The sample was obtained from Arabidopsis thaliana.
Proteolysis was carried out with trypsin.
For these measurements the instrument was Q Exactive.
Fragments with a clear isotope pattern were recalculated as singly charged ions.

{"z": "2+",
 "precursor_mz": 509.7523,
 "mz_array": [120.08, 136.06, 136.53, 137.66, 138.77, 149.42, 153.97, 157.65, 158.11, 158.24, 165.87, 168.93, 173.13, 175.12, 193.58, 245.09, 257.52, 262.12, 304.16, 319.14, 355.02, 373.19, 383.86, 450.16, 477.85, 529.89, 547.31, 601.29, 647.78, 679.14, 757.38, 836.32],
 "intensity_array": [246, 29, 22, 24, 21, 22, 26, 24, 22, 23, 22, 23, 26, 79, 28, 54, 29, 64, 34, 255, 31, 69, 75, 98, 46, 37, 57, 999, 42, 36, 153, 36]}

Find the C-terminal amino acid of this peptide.
That is arginine (R).

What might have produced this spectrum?
FNGVPAEER [very high, 99%]

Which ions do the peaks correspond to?
m/z 175.12: y1
m/z 304.16: y2
m/z 601.29: y5
m/z 757.38: y7
m/z 262.12: b2
m/z 319.14: b3
m/z 245.09: b2-NH3
m/z 120.08: F immonium

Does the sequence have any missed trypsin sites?
None were missed.